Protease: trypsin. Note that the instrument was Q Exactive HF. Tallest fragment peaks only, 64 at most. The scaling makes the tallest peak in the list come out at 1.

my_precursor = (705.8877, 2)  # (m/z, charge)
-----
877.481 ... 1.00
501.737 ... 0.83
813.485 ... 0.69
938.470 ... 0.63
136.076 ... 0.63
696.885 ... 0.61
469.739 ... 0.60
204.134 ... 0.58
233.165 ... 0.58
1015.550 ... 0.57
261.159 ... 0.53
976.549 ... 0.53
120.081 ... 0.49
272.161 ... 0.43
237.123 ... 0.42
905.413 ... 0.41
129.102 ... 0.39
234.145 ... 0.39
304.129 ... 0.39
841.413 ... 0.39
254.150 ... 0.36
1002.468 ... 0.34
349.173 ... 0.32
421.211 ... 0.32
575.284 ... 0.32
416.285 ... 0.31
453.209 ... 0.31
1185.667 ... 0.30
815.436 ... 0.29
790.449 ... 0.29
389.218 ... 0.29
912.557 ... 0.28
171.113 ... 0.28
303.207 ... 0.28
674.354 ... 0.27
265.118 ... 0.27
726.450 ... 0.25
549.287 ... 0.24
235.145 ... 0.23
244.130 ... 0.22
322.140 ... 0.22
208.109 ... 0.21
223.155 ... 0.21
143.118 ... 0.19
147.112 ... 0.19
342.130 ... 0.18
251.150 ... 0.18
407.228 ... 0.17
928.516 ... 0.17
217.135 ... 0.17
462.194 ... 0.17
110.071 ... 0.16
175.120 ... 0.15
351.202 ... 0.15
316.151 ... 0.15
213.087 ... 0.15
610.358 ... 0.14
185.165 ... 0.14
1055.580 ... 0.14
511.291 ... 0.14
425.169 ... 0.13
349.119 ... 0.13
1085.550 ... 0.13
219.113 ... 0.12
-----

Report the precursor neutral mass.
1409.761 Da, the result of (m/z minus 1.00728) times 2.

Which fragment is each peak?
y_1+ +K	147.11
y_2+ +G	204.13
y_4+ +LV	416.29
y_8+	790.45
y_9+ +S	877.48
y_10+ +V	976.55
b_2+ +IG	171.11
b_3+ +T	272.16
y_1-H2O+	129.10
y_8-CH4SO+	726.45
y_9-CH4SO+	813.49
y_10-CH4SO+	912.56
b_3-H2O+	254.15
a_2+	143.12
parent-H2O++	696.89
int(VSG)	244.13
int(GTY-H2O)	304.13
int(GTY)	322.14
int(SGGM[+15.9949])	349.12
int(GTYV)	421.21
Y immonium	136.08

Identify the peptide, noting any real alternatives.
IGTYVSGGM[+15.9949]ILVGK, 99%

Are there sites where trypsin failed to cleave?
It has none.

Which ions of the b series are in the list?
b2 and b3.

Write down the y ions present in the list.
y1, y2, y4, y8, y9 and y10.

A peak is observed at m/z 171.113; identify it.
That peak, m/z 171.113, is b_2+: the first 2 residues (IG), charge 1+.